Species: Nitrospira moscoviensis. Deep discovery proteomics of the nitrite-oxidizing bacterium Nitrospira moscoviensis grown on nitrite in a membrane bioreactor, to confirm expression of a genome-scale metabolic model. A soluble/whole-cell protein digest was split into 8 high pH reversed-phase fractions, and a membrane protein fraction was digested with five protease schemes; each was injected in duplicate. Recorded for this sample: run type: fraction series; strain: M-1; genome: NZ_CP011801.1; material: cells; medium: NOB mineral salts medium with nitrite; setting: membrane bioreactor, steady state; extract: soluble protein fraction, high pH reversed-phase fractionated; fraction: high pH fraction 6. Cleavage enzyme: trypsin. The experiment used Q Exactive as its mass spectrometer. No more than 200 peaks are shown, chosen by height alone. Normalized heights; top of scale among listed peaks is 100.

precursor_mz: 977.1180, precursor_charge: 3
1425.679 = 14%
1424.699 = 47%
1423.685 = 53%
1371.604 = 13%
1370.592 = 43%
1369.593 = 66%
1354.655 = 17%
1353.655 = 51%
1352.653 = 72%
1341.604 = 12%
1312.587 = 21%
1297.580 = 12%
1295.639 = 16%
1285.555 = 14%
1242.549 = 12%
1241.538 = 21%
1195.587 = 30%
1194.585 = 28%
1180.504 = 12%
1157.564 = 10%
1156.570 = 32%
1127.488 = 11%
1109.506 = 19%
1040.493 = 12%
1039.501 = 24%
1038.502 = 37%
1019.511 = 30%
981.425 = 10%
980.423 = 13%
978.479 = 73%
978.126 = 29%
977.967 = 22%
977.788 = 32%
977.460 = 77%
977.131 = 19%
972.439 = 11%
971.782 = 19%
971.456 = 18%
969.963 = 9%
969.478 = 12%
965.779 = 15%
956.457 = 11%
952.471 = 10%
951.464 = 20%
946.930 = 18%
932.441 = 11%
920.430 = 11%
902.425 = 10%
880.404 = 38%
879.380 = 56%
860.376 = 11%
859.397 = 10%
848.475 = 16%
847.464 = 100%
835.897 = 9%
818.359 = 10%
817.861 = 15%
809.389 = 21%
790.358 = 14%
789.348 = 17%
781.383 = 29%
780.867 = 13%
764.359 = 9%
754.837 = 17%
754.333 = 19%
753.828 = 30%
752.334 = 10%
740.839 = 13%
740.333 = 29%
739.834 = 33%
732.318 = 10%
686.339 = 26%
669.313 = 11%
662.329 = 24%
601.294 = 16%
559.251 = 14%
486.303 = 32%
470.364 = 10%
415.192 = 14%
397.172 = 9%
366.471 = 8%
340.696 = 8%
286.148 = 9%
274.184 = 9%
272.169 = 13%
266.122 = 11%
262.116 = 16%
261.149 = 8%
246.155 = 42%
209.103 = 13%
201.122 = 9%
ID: REESVYDTFNAGHAGTGVSAAFGMVEAR
P(correct): 0.99
PTMs: none
Calculated monoisotopic mass: 2928.3461 Da
Precursor mass error: -4.7 ppm
Matched intensity: 51%
Identified fragments: int HA 209.103 | y2 246.155 | int FN 262.116 | int AGH 266.122 | b2 286.148 | b3 415.192 | b5 601.294 | y6 662.329 | b13²⁺ 753.828 | b13²⁺ isotope 754.333 | b13²⁺ 2nd isotope 754.837 | b6 764.359 | y16²⁺ 780.867 | b14²⁺ 789.348 | y7 809.389 | b15²⁺ 817.861 | b15²⁺ isotope 818.359 | y18-H2O²⁺ 835.897 | b7 879.380 | y9 951.464 | y9 isotope 952.471 | prec-NH3³⁺ 971.456 | b8 980.423 | b8 isotope 981.425 | y10 1038.502 | y10 isotope 1039.501 | b9-H2O 1109.506 | b9 1127.488 | y12 1194.585 | y12 isotope 1195.587 | b10 1241.538 | b10 isotope 1242.549 | y13 1295.639 | b11 1312.587 | a12 1341.604 | y14 1352.653 | y14 isotope 1353.655 | y14 2nd isotope 1354.655 | b12 1369.593 | b12 isotope 1370.592 | b12 2nd isotope 1371.604 | y15 1423.685 | y15 isotope 1424.699